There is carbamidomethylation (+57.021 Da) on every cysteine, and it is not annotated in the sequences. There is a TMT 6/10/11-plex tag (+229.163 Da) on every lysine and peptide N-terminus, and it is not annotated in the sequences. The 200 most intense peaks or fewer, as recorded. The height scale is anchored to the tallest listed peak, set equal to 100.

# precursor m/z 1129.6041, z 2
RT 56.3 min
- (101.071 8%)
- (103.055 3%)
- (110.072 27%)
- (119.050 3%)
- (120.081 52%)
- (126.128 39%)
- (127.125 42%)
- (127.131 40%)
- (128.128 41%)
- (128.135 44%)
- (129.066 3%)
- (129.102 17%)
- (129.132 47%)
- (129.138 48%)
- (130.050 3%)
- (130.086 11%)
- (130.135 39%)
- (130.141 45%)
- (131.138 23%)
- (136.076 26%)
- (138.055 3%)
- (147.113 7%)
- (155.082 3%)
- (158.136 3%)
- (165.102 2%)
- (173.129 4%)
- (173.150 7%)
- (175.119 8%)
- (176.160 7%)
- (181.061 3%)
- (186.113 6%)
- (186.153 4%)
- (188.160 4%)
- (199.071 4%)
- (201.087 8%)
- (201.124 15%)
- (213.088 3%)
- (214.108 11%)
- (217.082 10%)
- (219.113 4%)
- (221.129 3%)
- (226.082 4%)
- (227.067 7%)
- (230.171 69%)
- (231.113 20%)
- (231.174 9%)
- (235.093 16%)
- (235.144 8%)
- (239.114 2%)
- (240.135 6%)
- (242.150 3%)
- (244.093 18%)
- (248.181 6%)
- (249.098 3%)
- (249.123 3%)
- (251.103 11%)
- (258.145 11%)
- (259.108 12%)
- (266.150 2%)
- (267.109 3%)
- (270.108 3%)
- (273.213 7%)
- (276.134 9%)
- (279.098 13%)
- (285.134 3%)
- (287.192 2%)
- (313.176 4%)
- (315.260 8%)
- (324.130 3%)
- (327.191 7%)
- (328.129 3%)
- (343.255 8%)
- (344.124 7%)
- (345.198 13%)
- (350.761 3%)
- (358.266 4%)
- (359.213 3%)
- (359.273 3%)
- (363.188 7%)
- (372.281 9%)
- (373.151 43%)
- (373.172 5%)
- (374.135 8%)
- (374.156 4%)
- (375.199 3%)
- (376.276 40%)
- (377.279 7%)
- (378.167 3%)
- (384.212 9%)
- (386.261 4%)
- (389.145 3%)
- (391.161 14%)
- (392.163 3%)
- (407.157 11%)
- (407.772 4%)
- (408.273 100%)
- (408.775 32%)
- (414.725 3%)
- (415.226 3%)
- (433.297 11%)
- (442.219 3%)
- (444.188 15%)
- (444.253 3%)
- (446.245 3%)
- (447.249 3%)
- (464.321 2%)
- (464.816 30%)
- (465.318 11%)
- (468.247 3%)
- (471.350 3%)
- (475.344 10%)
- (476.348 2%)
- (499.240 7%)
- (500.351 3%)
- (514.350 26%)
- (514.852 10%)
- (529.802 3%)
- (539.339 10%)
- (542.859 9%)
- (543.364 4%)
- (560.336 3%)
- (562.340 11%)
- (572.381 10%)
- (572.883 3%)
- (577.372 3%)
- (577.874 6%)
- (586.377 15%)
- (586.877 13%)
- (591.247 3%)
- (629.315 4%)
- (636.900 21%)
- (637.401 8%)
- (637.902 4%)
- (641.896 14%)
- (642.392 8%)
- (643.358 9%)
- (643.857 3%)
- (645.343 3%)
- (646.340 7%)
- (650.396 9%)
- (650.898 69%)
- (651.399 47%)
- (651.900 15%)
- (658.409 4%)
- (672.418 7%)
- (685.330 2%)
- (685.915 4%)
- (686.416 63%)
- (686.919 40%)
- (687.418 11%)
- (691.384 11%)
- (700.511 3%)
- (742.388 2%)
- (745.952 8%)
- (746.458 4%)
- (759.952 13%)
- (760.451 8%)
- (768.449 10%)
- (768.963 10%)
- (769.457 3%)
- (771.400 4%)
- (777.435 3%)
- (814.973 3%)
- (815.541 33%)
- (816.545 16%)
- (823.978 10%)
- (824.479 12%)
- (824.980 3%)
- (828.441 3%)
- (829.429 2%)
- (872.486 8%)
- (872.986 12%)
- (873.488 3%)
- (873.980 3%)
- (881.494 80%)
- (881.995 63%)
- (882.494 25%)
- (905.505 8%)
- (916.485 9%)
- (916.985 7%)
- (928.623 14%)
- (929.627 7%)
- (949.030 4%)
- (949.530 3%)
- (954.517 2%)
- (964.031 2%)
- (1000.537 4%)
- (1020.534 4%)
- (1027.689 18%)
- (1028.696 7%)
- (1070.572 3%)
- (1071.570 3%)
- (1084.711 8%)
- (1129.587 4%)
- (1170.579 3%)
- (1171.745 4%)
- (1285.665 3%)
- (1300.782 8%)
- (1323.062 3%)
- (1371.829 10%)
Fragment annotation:
- 235.093: y2 +TD
- 343.255: b1 +L
- 700.511: b2 +K
- 815.541: b3 +D
- 928.623: b4 +I
- 1027.689: b5 +V
- 1084.711: b6 +G
- 1171.745: b7 +S
- 1300.782: b8 +E
- 650.898: b8++
- 1371.829: b9 +A
- 686.416: b9++
- 759.952: b10++ +F
- 823.978: b11++ +Q
- 881.494: b12++ +D
- 217.082: y2-H2O
- 641.896: b8-H2O++
- 814.973: b11-H2O++
- 872.486: b12-H2O++
- 872.986: b12-NH3++
- 954.517: b13-NH3++
- 315.260: a1
- 373.172: int. VGSE
- 378.167: int. DYV
- 391.161: int. FQD
- 407.157: int. QDY
- 586.377: int. KDI
- 101.071: immonium Q
- 120.081: immonium F
- 136.076: immonium Y
- 230.171: tag ion
- 126.128: reporter ion
- 127.125: reporter ion
- 127.131: reporter ion
- 128.128: reporter ion
- 128.135: reporter ion
- 129.132: reporter ion
- 129.138: reporter ion
- 130.135: reporter ion
- 130.141: reporter ion
- 131.138: reporter ion
- 231.174: tag ion isotope
- 392.163: int. FQD isotope
- 642.392: b8-H2O++ isotope
- 651.399: b8++ isotope
- 651.900: b8++ 2nd isotope
- 686.919: b9++ isotope
- 687.418: b9++ 2nd isotope
- 760.451: b10++ isotope
- 816.545: b3 isotope
- 824.479: b11++ isotope
- 824.980: b11++ 2nd isotope
- 873.488: b12-NH3++ isotope
- 881.995: b12++ isotope
- 882.494: b12++ 2nd isotope
- 929.627: b4 isotope
- 1028.696: b5 isotope
Proposed sequence: LKDIVGSEAFQDYVTD (99%)
Calculated mass: 2257.1884 Da
Mass error: +2.3 ppm
Cleavages seen: 13 of 15
Protein: Ryanodine receptor 1 (Ryr1, E9PZQ0)
Residues: 4071-4086
Measured neutral mass: 2257.194 Da
Order taken from the database: Y13-V14, T15-D16

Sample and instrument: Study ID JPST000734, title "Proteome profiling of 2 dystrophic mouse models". The sample was taken from Mus musculus. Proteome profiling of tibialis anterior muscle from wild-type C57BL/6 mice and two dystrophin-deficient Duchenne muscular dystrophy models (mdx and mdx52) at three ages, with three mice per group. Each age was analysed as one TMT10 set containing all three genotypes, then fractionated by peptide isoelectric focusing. Sample details: strain: C57BL/6 background; material: tibialis anterior muscle; health: mixed: healthy and Duchenne muscular dystrophy models; multiplexed genotypes: wild type, mdx, mdx52 (3 mice each); fraction: IEF fraction 11. Digestion was done with trypsin. Instrument used: Q Exactive. Fragmentation used: HCD.